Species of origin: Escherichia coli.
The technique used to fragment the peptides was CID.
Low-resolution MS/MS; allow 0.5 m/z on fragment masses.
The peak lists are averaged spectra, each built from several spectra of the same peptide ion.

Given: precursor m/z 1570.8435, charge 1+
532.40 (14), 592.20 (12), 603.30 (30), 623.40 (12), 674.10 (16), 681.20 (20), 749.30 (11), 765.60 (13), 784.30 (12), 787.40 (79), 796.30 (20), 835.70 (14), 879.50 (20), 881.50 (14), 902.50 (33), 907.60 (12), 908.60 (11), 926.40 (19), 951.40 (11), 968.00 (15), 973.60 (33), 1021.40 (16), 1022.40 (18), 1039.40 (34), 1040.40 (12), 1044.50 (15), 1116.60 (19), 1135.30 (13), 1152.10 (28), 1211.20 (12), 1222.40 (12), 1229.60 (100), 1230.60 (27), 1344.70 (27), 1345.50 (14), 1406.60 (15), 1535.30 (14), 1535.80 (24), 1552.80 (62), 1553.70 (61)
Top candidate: LLDNAAADLAAISGQK
Confidence: 0.99
PTMs: none
Theoretical neutral mass: 1569.8362 Da
Intensity explained: 56%
Cleavages seen: 8 of 15
Organism: Escherichia coli
Fragment ions:
603.30	y6
784.30	b8
787.40	y8
879.50	b9-18
902.50	y9
973.60	y10
1021.40	b11-18
1039.40	b11
1040.40	b11 iso1
1044.50	y11
1229.60	y13
1230.60	y13 iso1
1344.70	y14
1345.50	y14 iso1
1406.60	b15-18
1552.80	prec-18